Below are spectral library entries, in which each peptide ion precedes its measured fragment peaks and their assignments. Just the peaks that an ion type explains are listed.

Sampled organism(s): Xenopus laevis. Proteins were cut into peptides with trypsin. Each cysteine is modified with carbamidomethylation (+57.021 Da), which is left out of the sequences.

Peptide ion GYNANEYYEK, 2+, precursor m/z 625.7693
[84.083]=63 "imm(K-NH3)"
[87.057]=77 "imm(N)"
[102.058]=55 "imm(E)"
[129.102]=73 "y1-H2O"
[136.074]=552 "imm(Y)"
[147.115]=84 "y1"
[186.089]=126 "internal NA"
[193.095]=999 "a2"
[221.092]=243 "b2"
[226.085]=85 "internal NE-H2O"
[244.096]=98 "internal NE"
[258.146]=137 "y2-H2O"
[265.123]=100 "internal EY-CO"
[276.145]=74 "y2"
[293.116]=94 "internal EY"
[315.125]=115 "internal ANE"
[335.137]=84 "b3"
[406.158]=55 "b4"
[407.162]=188 "internal NEY"
[429.176]=180 "internal NANE"
[439.224]=346 "y3"
[478.191]=96 "internal ANEY"
[602.272]=210 "y4"
[632.230]=55 "b6-NH3"
[713.335]=55 "y5-H2O"
[731.341]=168 "y5"
[845.356]=158 "y6"
[916.403]=158 "y7"
[1013.436]=105 "y8-NH3"
[1030.468]=298 "y8"
How sure: 90%

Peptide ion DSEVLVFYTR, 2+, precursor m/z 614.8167
[84.043]=59 "imm(E-H2O)"
[86.097]=163 "imm(L/I)"
[102.054]=200 "imm(E)"
[120.083]=58 "imm(F)"
[136.074]=125 "imm(Y)"
[175.068]=131 "a2"
[175.117]=176 "y1"
[185.055]=309 "b2-H2O"
[185.165]=171 "internal VL-CO"
[199.072]=214 "internal SE-H2O"
[203.065]=204 "b2"
[213.159]=181 "internal VL"
[217.079]=94 "internal SE"
[219.151]=79 "internal VF-CO"
[237.125]=44 "internal YT-CO"
[247.145]=97 "internal VF"
[259.141]=199 "y2-NH3"
[265.119]=76 "internal YT"
[276.169]=91 "y2"
[283.142]=87 "internal FY-CO"
[298.139]=64 "internal SEV-H2O"
[311.143]=59 "internal FY"
[314.102]=714 "b3-H2O"
[316.153]=48 "internal SEV"
[332.112]=467 "b3"
[410.210]=46 "internal VFY"
[413.164]=64 "b4-H2O"
[422.206]=130 "y3-NH3"
[431.182]=189 "b4"
[439.234]=222 "y3"
[526.257]=51 "b5-H2O"
[544.262]=51 "b5"
[586.288]=566 "y4"
[685.371]=999 "y5"
[798.460]=740 "y6"
[799.450]=87 "y6 iso1"
[897.517]=202 "y7"
[1026.559]=61 "y8"
How sure: 99%

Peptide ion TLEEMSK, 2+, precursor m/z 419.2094
[129.104]=255 "y1-H2O"
[130.085]=134 "y1-NH3"
[147.113]=225 "y1"
[187.144]=999 "a2"
[215.142]=225 "b2"
[216.136]=164 "y2-H2O"
[234.143]=429 "y2"
[241.081]=140 "internal EE-H2O"
[259.092]=134 "internal EE"
[360.181]=73 "y6-NH3^2"
[365.185]=378 "y3"
[368.676]=112 "y6^2"
[476.225]=140 "y4-H2O"
[494.238]=222 "y4"
[604.286]=67 "b5"
[605.257]=247 "y5-H2O"
[623.282]=494 "y5"
[736.350]=67 "y6"
How sure: 99%